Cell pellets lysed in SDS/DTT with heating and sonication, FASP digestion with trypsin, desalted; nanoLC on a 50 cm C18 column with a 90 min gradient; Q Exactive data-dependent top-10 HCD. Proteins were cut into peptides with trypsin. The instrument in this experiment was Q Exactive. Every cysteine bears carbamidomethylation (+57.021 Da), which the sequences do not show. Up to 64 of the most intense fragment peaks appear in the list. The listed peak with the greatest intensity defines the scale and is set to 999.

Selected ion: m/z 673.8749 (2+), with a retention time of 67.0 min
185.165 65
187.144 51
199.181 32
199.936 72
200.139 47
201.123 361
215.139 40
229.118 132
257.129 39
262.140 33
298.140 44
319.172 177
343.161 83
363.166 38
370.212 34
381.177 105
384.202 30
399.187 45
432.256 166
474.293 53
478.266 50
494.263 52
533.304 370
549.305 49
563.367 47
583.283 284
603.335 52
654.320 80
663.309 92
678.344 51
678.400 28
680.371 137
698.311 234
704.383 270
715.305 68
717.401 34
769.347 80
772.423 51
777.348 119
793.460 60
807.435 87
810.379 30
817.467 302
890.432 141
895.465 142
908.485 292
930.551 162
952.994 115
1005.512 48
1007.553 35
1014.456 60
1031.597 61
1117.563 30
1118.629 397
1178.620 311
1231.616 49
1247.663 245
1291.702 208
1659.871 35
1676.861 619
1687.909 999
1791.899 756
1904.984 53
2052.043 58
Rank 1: EVSTLITEVLDK [95%]
Modified residues: none | Formula: C59H103N13O22 | Calculated mass: 1345.7341 Da | Error: +0.9 ppm | Matched intensity: 21% | Bonds covered: 8 of 11
Fragment assignments:
* 262.140 = y2 +DK
* 474.293 = y4 +VL
* 603.335 = y5 +E
* 704.383 = y6 +T
* 817.467 = y7 +I
* 930.551 = y8 +L
* 1031.597 = y9 +T
* 1118.629 = y10 +S
* 229.118 = b2 +EV
* 298.140 = b3-H2O
* 399.187 = b4-H2O
* 201.123 = a2
Looks chimeric with: FVHDESLADANTVIGNVTEDFIKR/4 at m/z 673.34, with b3 384.202, y4 563.367, b6 715.305, y6 807.435, y7 908.485, y8 1007.553, b9 1014.456, y10 1178.620, y11 1291.702